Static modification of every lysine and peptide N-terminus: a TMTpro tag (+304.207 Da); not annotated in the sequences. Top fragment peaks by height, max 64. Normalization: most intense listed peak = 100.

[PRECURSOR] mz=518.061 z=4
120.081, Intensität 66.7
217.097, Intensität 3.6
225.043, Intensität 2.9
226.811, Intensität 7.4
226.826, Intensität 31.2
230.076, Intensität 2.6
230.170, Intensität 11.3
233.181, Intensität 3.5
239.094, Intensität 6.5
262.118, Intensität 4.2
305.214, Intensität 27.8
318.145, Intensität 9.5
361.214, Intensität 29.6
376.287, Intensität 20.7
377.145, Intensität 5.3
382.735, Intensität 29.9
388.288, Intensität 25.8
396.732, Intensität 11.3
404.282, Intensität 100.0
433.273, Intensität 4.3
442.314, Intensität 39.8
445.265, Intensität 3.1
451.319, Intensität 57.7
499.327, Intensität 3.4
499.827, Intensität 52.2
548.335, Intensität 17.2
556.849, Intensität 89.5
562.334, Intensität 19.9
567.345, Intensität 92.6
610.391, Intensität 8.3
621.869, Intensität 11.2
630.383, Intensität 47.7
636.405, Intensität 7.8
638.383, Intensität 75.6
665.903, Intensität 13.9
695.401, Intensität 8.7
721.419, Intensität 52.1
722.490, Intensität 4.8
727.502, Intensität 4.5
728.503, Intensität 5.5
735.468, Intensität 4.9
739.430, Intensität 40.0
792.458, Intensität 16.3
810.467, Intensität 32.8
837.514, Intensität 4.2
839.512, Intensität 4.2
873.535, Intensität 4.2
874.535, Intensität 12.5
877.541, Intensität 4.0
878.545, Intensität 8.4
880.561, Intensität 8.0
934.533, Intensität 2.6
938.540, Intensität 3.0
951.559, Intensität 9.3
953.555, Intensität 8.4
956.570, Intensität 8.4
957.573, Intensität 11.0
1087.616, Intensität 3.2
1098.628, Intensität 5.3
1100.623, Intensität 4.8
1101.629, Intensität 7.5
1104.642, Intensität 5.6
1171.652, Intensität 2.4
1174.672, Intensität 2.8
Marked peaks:
451.32: y1
442.31: y2++
499.83: y3++
556.85: y4++
630.38: y5++
665.90: y6++
404.28: b1
567.35: b2
638.38: b3
739.43: b4
810.47: b5
548.34: y4-NH3++
621.87: y5-NH3++
721.42: b4-H2O
792.46: b5-H2O
376.29: a1
610.39: a3
230.08: int. ND
262.12: int. FN
377.15: int. FND
120.08: F immonium
305.21: cleaved tag
Suggested sequence: VYATAFNDKK 99%
Share of listed intensity explained: 71%; Bond coverage: 9 of 9; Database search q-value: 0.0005; From protein: Threonine--tRNA ligase (thrS, Q6MML0); Protein positions: 226-235; Species: Bdellovibrio bacteriovorus; Order not shown by the fragments: none

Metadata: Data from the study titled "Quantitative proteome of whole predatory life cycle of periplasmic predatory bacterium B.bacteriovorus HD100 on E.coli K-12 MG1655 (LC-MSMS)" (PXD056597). Organism(s): Bdellovibrio bacteriovorus HD100. Sample details: strain: HD100 and K-12 MG1655; material: cell pellet; genotype: wild type; medium: Ca/HEPES buffer. Digested with trypsin. Measurements were performed with Orbitrap Fusion Lumos as the instrument.